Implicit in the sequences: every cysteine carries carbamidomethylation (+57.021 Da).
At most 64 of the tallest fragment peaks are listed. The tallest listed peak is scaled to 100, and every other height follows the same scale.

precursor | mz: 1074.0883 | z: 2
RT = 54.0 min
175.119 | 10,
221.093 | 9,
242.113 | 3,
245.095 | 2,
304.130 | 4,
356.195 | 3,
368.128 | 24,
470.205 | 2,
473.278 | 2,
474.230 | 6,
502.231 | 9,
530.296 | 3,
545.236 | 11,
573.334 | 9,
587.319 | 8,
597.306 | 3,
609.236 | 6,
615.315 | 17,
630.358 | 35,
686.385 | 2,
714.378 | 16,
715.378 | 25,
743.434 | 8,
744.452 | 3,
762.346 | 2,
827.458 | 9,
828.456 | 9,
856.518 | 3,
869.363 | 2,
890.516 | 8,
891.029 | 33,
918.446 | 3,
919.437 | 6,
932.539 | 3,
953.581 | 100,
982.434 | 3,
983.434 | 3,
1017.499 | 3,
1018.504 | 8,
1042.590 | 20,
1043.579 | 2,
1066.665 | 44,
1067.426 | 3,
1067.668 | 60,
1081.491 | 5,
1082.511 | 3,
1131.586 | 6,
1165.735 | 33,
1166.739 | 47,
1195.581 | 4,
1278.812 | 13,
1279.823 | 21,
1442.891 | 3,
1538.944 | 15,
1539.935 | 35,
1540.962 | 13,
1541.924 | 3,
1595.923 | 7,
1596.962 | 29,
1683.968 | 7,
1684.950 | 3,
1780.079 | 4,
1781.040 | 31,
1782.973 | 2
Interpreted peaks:
y1: 175.119
y5: 573.334
y6: 630.358
y7: 743.434
y8: 856.518
y9: 953.581
y10: 1066.665
y11: 1165.735
y12: 1278.812
y14: 1538.944
y15: 1595.923
y17^2: 890.516
b2: 221.093
b3: 368.128
b6: 609.236
b8: 869.363
b9: 982.434
b10: 1081.491
b3-CH4SO: 304.130
b6-CH4SO: 545.236
b10-CH4SO: 1017.499
internal PSG: 242.113
internal M[+15.9949]P: 245.095
internal PYLV: 473.278
internal PSGPY: 502.231
internal PSGPYL: 615.315
b9 isotope: 983.434
y11 isotope: 1166.739
y12 isotope: 1279.823
Top candidate: YGM[+15.9949]PSGPYLVLPLLGPSTLR
ID confidence: 99%
Molecular formula: C100H159N23O27S; Calculated monoisotopic mass: 2146.1496 Da; Precursor error: +5.8 ppm; Observed mass: 2146.162 Da

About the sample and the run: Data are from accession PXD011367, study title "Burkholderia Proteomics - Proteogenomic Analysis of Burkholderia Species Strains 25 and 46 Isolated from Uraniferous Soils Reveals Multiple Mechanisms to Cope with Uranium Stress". The sample under study is from Burkholderia sp. H5.7(2011). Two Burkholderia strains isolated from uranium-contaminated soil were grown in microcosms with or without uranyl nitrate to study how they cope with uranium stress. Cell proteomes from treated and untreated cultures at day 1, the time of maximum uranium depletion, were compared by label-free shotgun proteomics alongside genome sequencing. Sample conditions: strain: SRS-46; genome: SAMN08567954; material: cells; treatment: untreated (no uranium); dose: 0 µM uranium; time: 1 day; medium: 4 M medium with 0.04% yeast extract. The digesting enzyme was trypsin. The instrument in this experiment was Q Exactive.